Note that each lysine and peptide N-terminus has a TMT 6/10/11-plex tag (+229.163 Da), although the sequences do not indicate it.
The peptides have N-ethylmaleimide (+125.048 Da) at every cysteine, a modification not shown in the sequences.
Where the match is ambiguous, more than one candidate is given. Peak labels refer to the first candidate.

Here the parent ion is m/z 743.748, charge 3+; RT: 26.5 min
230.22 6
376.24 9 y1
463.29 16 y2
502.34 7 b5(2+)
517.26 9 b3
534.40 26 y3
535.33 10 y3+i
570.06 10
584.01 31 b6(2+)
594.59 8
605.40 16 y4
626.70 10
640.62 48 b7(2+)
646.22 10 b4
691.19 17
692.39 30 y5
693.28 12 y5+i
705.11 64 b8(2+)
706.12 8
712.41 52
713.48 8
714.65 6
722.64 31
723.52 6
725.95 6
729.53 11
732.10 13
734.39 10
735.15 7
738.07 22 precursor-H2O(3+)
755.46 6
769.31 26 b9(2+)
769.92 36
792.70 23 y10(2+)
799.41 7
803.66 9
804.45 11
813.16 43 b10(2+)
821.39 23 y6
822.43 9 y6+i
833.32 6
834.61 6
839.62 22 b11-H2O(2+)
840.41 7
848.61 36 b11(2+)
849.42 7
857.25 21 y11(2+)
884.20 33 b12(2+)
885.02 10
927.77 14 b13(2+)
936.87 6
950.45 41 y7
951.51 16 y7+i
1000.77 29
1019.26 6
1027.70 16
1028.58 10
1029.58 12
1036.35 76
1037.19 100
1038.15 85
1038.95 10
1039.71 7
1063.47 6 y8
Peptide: TGEEKYIEESAASK (99%)
Explained intensity: 48%
Backbone bonds with an ion: 11 of 13
Protein match: Mitochondrial proton/calcium exchanger protein (Letm1, Q9Z2I0)
Protein positions: 592-605
Residues whose order the peaks leave open: T1-E3

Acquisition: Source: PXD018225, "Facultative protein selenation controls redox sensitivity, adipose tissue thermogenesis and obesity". The biological material was derived from Mus musculus. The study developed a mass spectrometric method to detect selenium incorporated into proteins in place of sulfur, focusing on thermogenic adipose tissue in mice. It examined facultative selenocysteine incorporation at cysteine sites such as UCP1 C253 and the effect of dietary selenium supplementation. The proteins underwent trypsin digestion. The measurements used LTQ Orbitrap Velos as the mass spectrometer and CID for fragmentation. Low-resolution MS/MS; allow 0.5 m/z on fragment masses.